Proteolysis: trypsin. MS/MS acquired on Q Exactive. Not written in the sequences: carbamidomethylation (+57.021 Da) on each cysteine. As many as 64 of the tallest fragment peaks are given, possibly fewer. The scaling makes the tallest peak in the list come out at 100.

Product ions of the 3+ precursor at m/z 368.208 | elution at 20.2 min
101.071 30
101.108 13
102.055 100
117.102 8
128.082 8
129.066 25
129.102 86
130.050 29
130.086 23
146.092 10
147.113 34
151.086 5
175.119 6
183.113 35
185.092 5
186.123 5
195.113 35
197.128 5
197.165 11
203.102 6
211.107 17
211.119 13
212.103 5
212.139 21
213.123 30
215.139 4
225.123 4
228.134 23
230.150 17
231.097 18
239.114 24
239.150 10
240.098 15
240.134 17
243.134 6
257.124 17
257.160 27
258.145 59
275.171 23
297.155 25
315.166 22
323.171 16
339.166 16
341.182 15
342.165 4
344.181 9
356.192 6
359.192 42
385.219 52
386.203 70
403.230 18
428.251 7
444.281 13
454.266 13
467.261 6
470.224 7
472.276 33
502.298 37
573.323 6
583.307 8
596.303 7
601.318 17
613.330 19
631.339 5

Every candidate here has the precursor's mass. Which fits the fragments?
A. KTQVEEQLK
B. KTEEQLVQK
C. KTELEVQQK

Select C (KTELEVQQK).

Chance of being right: 99%
Fragment matches: 102.055 = Imm-E, 129.102 = y(1)-H2O, 386.203 = y(3)-NH3, 258.145 = y(2)-NH3, 385.219 = y(3)-H2O, 359.192 = b(3), 502.298 = y(4), 147.113 = y(1), 472.276 = b(4), 213.123 = b(2)-NH3, 101.071 = Imm-Q, 257.160 = y(2)-H2O, 275.171 = y(2), 130.086 = y(1)-NH3, 212.139 = b(2)-H2O, 613.330 = y(5)-H2O, 403.230 = y(3), 230.150 = b(2), 601.318 = b(5), 341.182 = b(3)-H2O, 444.281 = a(4), 454.266 = b(4)-H2O, 101.108 = a(1), 344.181 = int. TEL, 583.307 = b(5)-H2O, 573.323 = a(5), 356.192 = int. VQQ, 631.339 = y(5), 342.165 = b(3)-NH3